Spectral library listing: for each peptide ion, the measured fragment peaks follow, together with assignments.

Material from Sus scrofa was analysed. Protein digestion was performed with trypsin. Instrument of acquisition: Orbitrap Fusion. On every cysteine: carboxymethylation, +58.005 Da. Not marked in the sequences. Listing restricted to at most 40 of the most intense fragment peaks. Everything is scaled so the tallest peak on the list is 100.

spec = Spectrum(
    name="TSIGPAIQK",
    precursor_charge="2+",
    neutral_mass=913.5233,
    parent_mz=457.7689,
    mzs=[101.071,102.056,110.072,116.071,120.082,129.103,130.087,136.076,143.082,147.114,155.082,158.094,161.093,171.077,173.129,175.120,189.088,199.109,201.125,226.120,244.167,246.158,257.163,258.147,260.198,275.173,278.679,284.163,288.206,294.184,311.210,339.205,371.230,388.258,416.265,440.290,556.348,613.371,700.378,726.455],
    intensities=[12,12,11,14,14,56,22,21,17,28,10,11,47,13,39,59,34,9,12,19,12,12,12,21,23,21,12,11,10,15,17,14,12,13,27,18,35,100,10,34],
    ann=["imm(Q)","","","","","y1-H2O","y1-NH3","","","y1","int(GP)","","a2","b2-H2O","int(SI-CO)","","b2","","int(SI)","int(GPA)","","","y2-H2O","y2-NH3","","y2","y5^2","b3-H2O","","","","int(IGPA)","y3-NH3","y3","","","y5","y6","","y7"]
)
Probability: 0.99

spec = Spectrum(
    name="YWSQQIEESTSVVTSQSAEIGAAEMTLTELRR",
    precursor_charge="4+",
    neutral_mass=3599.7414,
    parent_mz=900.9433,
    mzs=[173.494,322.157,350.151,652.288,674.359,693.305,710.849,730.901,795.417,795.937,806.385,830.940,831.443,874.455,874.959,882.954,883.439,886.424,929.979,930.476,931.466,935.430,938.481,982.003,1032.528,1040.519,1041.539,1058.557,1064.480,1074.541,1082.062,1082.562,1090.570,1131.608,1132.095,1175.127,1175.610,1203.594,1304.568,1321.581],
    intensities=[21,12,9,16,16,9,10,15,12,10,18,24,31,38,52,9,12,8,9,13,8,8,30,52,100,12,14,9,9,10,48,87,15,10,17,10,20,8,12,12],
    ann=["","a2","b2","","y12^2","b5","","y13^2","y14^2","","b6","y15^2","y15^2 M+1","y16^2","y16^2 M+1","","","","y17-NH3^2","y17-NH3^2 M+1","","b7","y17^2","y18^2","y19^2","","","","b8","","y20^2","y20^2 M+1","","","","","","","","b11-H2O"]
)
Probability: 0.99

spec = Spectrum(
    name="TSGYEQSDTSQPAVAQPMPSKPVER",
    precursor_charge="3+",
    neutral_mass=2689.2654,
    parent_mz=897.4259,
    mzs=[173.493,228.098,372.226,381.178,406.738,467.265,500.287,505.751,506.251,520.785,596.173,697.221,740.333,753.913,767.350,812.465,861.448,880.354,911.980,912.474,913.439,969.488,975.462,1010.491,1011.496,1013.010,1013.511,1040.560,1067.516,1068.523,1077.034,1077.542,1139.552,1141.562,1166.471,1168.609,1184.473,1239.654,1506.816,1507.803],
    intensities=[10,10,13,13,8,8,12,10,10,14,100,35,17,34,8,32,8,8,9,11,12,9,9,14,18,25,34,85,14,27,9,16,9,12,9,9,10,22,15,20],
    ann=["","b3-H2O","","","y7^2","int(PAVAQ)","y4","","","y9^2","","","","y14^2","","y7","y16^2","","y17^2","y17^2 M+1","","y18^2","","","","y19^2","y19^2 M+1","y9","","y20-NH3^2","y20^2","y20^2 M+1","","y21^2","b11-H2O","y10","b11","y11","y14",""]
)
Probability: 0.99

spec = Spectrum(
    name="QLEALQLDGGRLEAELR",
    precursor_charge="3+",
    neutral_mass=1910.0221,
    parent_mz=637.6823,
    mzs=[175.120,196.146,197.130,199.182,214.156,224.141,225.124,227.177,242.151,288.205,354.169,355.237,370.211,425.207,500.784,508.294,558.297,579.329,614.840,631.683,670.360,678.398,678.870,679.376,730.434,735.413,749.433,770.931,771.433,806.456,826.451,835.453,847.494,867.459,877.493,891.993,893.484,931.525,934.515,1047.598],
    intensities=[12,12,18,51,15,10,8,40,14,28,19,9,7,15,46,9,13,23,20,38,14,23,43,43,7,31,14,33,34,58,9,60,6,7,23,8,7,15,100,66],
    ann=["y1","","","","a2","b2-H2O","b2-NH3","","b2","y2","b3-NH3","int(LQL)","","b4-NH3","y9^2","","y10^2","","y11^2","prec-H2O^3","y12-NH3^2","","y12^2","y12^2 M+1","","y13^2","","y14^2","y14^2 M+1","","y15-H2O^2","y15^2","","","","y16^2","b8-H2O","","",""]
)
Probability: 0.99

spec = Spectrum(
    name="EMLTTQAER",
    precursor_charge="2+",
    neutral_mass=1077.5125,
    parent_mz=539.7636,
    mzs=[167.083,175.120,185.093,187.145,197.130,215.086,215.141,217.138,233.097,243.082,261.093,304.164,322.165,328.172,335.173,356.167,358.176,374.178,375.202,391.715,400.721,439.205,457.216,485.251,486.237,503.262,512.753,513.252,521.758,522.250,587.289,604.310,661.333,669.337,687.347,688.337,705.358,715.344,800.432,818.442],
    intensities=[24,18,40,8,4,8,11,4,53,11,30,8,3,5,10,9,3,3,26,4,4,6,12,5,7,35,3,5,3,7,3,78,4,8,5,5,100,4,5,60],
    ann=["","y1","","int(LT-CO)","int(LT-H2O)","","int(LT)","","a2","b2-H2O","b2","y2","","","","b3-H2O","y3-NH3","b3","y3","","y7-H2O^2","","b4-H2O","y4-H2O","y4-NH3","y4","","","","","y5-NH3","y5","","","y6-H2O","y6-NH3","y6","","y7-H2O","y7"]
)
Probability: 0.99